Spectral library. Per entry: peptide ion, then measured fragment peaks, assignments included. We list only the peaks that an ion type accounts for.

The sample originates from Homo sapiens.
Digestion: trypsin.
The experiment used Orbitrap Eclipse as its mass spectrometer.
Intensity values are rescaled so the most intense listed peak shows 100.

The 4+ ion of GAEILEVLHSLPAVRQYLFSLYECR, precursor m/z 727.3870
215.14 8 EI-CO internal
225.10 5 HS internal
243.13 6 EI internal
258.11 28 b3
278.13 11 y2
342.20 7 LEV internal
343.20 8 a4
371.19 15 b4
407.17 6 y3
484.28 5 b5
570.23 18 y4
770.35 12 y6
771.35 12 y6 M+1
808.42 18 y20+++
808.76 30 y20+++ M+1
846.12 61 y21+++
872.95 79 y14++
873.45 100 y14++ M+1
883.81 32 y22+++
917.42 10 y7
926.83 28 y23+++
939.02 8 b17++
973.00 23 y16++
995.56 7 b18++
996.06 11 b18++ M+1
1041.53 21 y17++
1049.56 13 b10
1069.10 6 b19++
1098.07 13 y18++
1147.61 9 y19++
1162.64 9 b11
Confidence in the match: confident

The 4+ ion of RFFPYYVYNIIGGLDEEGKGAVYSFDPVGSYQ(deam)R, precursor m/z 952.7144
278.11 19 YN internal
350.13 9 SFD internal
404.20 25 y7++
451.25 10 b3
487.25 15 b7++
513.20 12 YSFD internal
568.78 11 b8++
611.28 22 y5
625.80 26 b9++
660.30 8 y11++
682.34 43 b10++
682.85 47 b10++ M+1
710.35 8 y6
711.36 19 b5
738.89 12 b11++
807.40 100 y7
874.42 37 b6
922.43 42 y8
973.49 69 b7
995.47 9 y18++
1052.98 11 y19++
1069.50 23 y9
1109.52 7 y20++
1136.55 25 b8
1138.03 24 y21++
1156.53 27 y10
1166.54 71 y22++
1195.59 27 b21++
1196.09 48 b21++ M+1
1223.08 66 y23++
1245.13 29 b22++
1250.60 54 b9
1319.59 29 y11
1335.69 10 a10
1361.67 14 b24-NH3++
1363.68 35 b10
1418.67 12 y12
1476.77 13 b11
1477.77 16 b11 M+1
1501.22 13 b26++
1546.72 13 y14
Confidence in the match: probable